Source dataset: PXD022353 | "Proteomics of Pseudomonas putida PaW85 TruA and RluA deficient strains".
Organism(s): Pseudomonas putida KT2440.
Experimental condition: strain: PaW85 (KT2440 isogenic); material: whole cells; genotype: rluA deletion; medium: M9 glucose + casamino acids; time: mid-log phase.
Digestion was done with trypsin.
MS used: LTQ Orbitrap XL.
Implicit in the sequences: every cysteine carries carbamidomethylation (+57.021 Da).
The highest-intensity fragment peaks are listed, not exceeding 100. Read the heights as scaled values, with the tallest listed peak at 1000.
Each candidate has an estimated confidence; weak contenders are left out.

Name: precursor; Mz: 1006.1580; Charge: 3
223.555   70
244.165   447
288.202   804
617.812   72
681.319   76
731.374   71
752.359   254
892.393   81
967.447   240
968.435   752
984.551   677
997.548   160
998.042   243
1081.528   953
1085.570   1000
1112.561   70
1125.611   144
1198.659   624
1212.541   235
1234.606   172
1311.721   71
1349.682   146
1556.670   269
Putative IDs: {"AFADKQETPFVLIDTQMISQ[+0.9840]AYDDLR": "85%"}
Modifications: deamidation on Q20 | Theoretical neutral mass: 3015.4536 Da | Precursor mass error: -0.5 ppm | Backbone bonds with an ion: 8 of 25 | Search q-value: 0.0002 | Source protein: ornithine decarboxylase (speC, Q88PI6) | Location: 19-44 | Protein's organism: Pseudomonas putida | Precursor neutral mass: 3015.452 Da | Order not shown by the fragments: A1-V11, D14-Q16, S19-Q20, Y22-D24, L25-R26
Matched peaks:
1081.528  y9
288.202  y2
968.435  y8
1556.670  y13
752.359  y6
1212.541  y10
1234.606  b11
681.319  y5
617.812  b11++